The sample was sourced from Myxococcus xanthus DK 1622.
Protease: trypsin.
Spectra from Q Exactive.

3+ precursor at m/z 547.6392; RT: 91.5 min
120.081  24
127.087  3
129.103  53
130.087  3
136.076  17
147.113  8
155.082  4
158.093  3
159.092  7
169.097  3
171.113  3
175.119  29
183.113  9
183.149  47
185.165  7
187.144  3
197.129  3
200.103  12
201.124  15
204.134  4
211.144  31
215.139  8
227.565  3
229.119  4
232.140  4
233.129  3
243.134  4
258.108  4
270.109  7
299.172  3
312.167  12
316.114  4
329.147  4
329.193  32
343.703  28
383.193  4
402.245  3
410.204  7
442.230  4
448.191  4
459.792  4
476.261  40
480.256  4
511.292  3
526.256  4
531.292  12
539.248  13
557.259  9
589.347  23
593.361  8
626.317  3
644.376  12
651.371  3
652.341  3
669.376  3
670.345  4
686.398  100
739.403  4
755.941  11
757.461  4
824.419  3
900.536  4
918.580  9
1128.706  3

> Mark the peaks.
120.081 imm(F); 127.087 int PG-CO; 155.082 int PG; 158.093 y1-NH3; 171.113 int VA; 175.119 y1; 183.149 int LP-CO; 187.144 int TL-CO; 197.129 int TL-H2O; 200.103 int AQ; 201.124 a2; 211.144 int LP; 215.139 int TL; 229.119 b2; 232.140 y2; 243.134 int EL; 258.108 int QE; 299.172 int VAQ; 312.167 y3-NH3; 329.147 int AQE; 329.193 y3; 343.703 y6^2; 410.204 b4-H2O; 442.230 int AQEL; 476.261 y4; 539.248 b5-H2O; 557.259 b5; 589.347 y5; 669.376 y6-NH3; 670.345 b6; 686.398 y6; 824.419 b8-H2O; 900.536 y8

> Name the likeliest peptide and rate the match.
EVAQELATLPLFPGR - high

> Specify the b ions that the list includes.
b2, b5 and b6.